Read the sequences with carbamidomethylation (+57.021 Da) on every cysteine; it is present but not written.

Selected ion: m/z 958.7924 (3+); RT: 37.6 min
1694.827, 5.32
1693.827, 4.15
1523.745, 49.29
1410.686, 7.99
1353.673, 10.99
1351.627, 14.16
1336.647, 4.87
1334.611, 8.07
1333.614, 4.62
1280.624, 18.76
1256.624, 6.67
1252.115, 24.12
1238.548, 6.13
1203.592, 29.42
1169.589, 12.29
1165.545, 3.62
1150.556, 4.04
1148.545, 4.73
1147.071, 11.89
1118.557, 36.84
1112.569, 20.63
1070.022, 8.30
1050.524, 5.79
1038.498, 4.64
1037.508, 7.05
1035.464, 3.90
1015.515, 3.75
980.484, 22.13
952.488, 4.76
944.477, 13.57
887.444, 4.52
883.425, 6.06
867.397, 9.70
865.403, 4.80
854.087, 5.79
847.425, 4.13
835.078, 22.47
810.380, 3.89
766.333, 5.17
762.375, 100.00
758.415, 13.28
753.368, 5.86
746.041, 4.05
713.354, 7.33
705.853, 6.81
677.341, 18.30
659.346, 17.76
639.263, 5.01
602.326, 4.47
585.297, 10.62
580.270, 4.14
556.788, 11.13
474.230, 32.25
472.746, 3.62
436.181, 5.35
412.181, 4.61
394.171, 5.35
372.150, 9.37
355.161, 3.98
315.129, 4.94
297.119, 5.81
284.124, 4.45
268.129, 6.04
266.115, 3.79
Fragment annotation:
762.38 y16(2+)
1523.75 y16
1118.56 y23(2+)
474.23 y4
1203.59 y25(2+)
1252.12 y26(2+)
1112.57 y11
1280.62 y27(2+)
677.34 y14(2+)
659.35 y6
1351.63 b14
944.48 y9
758.42 y7
1169.59 y12
1147.07 y24(2+)
556.79 y11(2+)
1353.67 y14
585.30 y12(2+)
372.15 b4
1070.02 y22(2+)
1334.61 b14-NH3
1410.69 y15
705.85 y15(2+)
1256.62 y13
1238.55 b13
268.13 int. GPP(ox)
753.37 y16-H2O(2+)
297.12 b3-H2O
854.09 y27(3+)
315.13 b3
1336.65 y14-NH3
1333.61 b14-H2O
412.18 int. EQGP
602.33 y5
847.43 y18(2+)
355.16 int. P(ox)GPS
1015.52 y10
472.75 y9(2+)
Call: GEQGPP(ox)GPP(ox)GFQGLP(ox)GPSGPAGEVGKP(ox)GER, probability 75%

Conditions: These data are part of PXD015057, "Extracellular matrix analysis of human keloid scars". Sample from Homo sapiens. Conditions of this sample: material: dermis (de-epithelialized skin); extract: 4 M guanidine hydrochloride (integral ECM fraction). Digested with trypsin. Measurements were performed with Q Exactive as the instrument.